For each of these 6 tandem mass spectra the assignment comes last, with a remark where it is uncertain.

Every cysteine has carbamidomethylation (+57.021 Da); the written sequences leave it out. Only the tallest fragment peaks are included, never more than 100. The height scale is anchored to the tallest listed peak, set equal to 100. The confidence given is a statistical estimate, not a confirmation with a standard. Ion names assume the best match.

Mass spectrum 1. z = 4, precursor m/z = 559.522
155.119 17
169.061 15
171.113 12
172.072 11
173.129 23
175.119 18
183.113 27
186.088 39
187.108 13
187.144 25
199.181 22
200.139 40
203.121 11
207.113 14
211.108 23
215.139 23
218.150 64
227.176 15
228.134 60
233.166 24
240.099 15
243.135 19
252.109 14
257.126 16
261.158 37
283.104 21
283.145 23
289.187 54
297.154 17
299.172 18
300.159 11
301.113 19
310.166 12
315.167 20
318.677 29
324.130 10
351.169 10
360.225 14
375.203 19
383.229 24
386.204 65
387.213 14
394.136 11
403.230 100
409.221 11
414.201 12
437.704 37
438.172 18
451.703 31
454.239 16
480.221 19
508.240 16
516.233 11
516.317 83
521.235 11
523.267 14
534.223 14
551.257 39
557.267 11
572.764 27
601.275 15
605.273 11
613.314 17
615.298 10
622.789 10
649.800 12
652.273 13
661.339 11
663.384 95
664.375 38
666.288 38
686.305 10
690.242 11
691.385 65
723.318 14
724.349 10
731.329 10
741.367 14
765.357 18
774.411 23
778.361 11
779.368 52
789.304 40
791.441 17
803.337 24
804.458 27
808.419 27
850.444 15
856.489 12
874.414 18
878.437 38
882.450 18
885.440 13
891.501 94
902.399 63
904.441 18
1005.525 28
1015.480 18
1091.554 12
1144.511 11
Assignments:
  218.150 y_2
  289.187 y_3
  403.230 y_4
  516.317 y_5
  663.384 y_6
  791.441 y_7
  1091.554 y_10
  171.113 b_2
  300.159 b_3
  551.257 b_5
  902.399 b_8
  451.703 b_8^2
  1015.480 b_9
  508.240 b_9^2
  1144.511 b_10
  572.764 b_10^2
  601.275 b_11^2
  200.139 y_2-H2O
  386.204 y_4-NH3
  774.411 y_7-NH3
  257.126 internal-NAA
  283.104 internal-EGN-H2O
  299.172 internal-INA
  301.113 internal-EGN
  324.130 internal-GEH
  375.203 internal-FIN
  414.201 internal-LEGN
  438.172 internal-GEHN
Top candidate: LGEHNIDVLEGNEQFINAAK with an aluminium ion in place of three protons (+23.958 Da) (unlocalised) (90%)
Protein match: Trypsin (P00761)
Location: 58-77

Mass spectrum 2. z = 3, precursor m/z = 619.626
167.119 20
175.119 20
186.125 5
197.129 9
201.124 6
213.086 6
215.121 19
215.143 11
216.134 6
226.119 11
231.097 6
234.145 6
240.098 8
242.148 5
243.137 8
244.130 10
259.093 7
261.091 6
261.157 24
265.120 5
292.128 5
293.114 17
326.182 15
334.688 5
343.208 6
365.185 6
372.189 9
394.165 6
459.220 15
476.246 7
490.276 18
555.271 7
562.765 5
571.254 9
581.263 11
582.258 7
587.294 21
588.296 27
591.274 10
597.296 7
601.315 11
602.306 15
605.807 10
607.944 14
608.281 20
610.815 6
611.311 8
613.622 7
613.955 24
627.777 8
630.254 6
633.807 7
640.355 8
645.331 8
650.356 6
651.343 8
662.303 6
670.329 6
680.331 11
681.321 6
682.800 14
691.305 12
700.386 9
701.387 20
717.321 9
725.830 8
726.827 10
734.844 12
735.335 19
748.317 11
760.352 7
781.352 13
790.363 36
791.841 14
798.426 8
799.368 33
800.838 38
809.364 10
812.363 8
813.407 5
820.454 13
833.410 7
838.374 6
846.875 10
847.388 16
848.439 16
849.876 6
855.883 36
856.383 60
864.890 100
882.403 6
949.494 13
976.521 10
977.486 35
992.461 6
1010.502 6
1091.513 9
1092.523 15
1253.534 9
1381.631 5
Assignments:
  234.145 y_2
  476.246 y_4
  591.274 y_5
  605.807 y_10^2
  670.329 y_11^2
  734.844 y_12^2
  799.368 y_13^2
  864.890 y_14^2
  760.352 b_6
  633.807 b_10^2
  1381.631 b_11
  691.305 b_11^2
  812.363 b_13^2
  855.883 b_14^2
  216.134 y_2-H2O
  459.220 y_4-NH3
  597.296 y_10-NH3^2
  725.830 y_12-H2O^2
  790.363 y_13-H2O^2
  856.383 y_14-NH3^2
  630.254 b_5-NH3
  682.800 b_11-NH3^2
  846.875 b_14-H2O^2
  613.622 prec-H2O^3
  613.955 prec-NH3^3
  394.165 internal-LLE[Cation:Ca]
Top candidate: KMEEEILLLEDQNSK + a calcium ion in place of two protons (+37.947 Da) (site open) (90%)
Protein match: Myosin-10 (MYH10, P35580)
Location: 982-996

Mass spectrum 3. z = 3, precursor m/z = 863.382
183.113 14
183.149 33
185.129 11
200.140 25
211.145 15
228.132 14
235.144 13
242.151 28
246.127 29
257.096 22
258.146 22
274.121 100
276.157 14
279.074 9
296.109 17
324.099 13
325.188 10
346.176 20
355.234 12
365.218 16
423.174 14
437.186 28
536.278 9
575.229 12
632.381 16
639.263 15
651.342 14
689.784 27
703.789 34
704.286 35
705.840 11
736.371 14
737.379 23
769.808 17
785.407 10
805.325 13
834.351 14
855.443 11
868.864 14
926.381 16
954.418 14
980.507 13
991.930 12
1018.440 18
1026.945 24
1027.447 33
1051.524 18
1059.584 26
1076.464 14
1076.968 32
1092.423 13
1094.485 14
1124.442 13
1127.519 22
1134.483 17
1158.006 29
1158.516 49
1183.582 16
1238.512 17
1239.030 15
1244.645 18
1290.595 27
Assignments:
  276.157 y_2
  737.379 y_7
  980.507 y_10
  1051.524 y_11
  1026.945 y_19^2
  1076.464 y_20^2
  1158.006 y_21^2
  274.121 b_2
  437.186 b_3
  258.146 y_2-H2O
  926.381 y_17-NH3^2
  1018.440 y_19-NH3^2
  246.127 a_2
  1027.447 y_19^2 M+1
  1076.968 y_20^2 M+1
  1158.516 y_21^2 M+1
Top candidate: LCYVALDFEQEMATAASSSSLEK, carrying a potassium ion in place of a proton (+37.956 Da) at an undetermined site (40%)

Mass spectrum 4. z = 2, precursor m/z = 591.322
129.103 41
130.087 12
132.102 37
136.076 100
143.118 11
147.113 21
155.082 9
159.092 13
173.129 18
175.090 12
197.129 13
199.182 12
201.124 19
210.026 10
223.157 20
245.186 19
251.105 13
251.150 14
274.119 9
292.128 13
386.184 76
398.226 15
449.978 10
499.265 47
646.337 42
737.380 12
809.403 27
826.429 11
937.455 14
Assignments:
  132.102 y_1
  245.186 y_2
  386.184 b_3
  499.265 b_4
  646.337 b_5
  809.403 b_6
  937.455 b_7
  223.157 internal-HI-CO
  251.150 internal-HI
  292.128 internal-YQ
  136.076 imm(Y)
Top candidate: TFHIFYQLL (99%)
Calculated monoisotopic mass: 1180.6281 Da
Intensity explained: 61%
Protein match: Myosin-10 (MYH10, P35580)
Location: 280-288
Stretches of unproven order: T1-H3

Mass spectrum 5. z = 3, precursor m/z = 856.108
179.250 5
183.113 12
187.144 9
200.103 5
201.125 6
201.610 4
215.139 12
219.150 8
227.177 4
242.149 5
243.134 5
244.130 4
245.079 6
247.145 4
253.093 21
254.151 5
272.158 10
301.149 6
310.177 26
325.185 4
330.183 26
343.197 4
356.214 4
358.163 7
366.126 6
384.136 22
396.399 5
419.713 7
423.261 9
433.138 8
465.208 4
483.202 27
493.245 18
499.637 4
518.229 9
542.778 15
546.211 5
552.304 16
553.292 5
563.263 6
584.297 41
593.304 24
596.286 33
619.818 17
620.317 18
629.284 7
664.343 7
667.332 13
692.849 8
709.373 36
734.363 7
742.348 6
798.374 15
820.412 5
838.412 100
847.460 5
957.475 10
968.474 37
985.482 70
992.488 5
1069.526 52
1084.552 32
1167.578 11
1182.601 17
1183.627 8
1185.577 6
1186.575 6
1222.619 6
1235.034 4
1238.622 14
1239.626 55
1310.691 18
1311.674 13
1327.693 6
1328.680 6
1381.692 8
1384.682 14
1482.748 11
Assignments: no ion series assigned
Top candidate: unknown

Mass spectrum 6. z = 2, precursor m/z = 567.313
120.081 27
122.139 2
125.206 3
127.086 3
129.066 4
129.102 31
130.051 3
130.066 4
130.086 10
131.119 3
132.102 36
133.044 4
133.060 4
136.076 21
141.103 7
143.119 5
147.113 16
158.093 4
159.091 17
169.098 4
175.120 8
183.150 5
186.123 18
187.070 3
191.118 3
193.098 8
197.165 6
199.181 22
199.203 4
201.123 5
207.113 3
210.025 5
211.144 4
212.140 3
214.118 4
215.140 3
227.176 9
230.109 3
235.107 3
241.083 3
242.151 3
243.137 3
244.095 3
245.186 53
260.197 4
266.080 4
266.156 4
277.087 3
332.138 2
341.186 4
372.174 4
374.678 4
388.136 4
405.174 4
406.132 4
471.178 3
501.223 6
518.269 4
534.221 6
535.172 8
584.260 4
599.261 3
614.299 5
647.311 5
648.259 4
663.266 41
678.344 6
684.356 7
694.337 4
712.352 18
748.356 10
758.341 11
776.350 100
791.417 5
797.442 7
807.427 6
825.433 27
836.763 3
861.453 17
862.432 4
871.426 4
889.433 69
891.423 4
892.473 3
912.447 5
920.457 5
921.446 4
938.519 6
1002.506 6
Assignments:
  132.102 y_1
  245.186 y_2
  534.221 b_4
  663.266 b_5
  332.138 b_5^2
  776.350 b_6
  889.433 b_7
  227.176 y_2-H2O
  212.140 b_2-CH4SO
  712.352 b_6-CH4SO
  758.341 b_6-H2O
  825.433 b_7-CH4SO
  871.426 b_7-H2O
  938.519 b_8-CH4SO
  748.356 a_6
  372.174 internal-EEI
  388.136 internal-EEE
  535.172 internal-M[Oxidation]EEE
Top candidate: KM[Oxidation]EEEILLL (99%)
Calculated monoisotopic mass: 1132.6050 Da
Intensity explained: 48%
Protein match: Myosin-10 (MYH10, P35580)
Location: 982-990
Stretches of unproven order: K1-E4

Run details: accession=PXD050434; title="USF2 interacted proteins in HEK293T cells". The sample was prepared from Homo sapiens. Conditions of this sample: strain: HEK293T; material: cells; genotype: overexpression of GFP-USF2; treatment: GFP-Trap pull-down (bait GFP-USF2); extract: GFP-Trap eluate. Enzymatic digestion was performed using trypsin. Fragmentation: HCD; instrument: Orbitrap Exploris 240.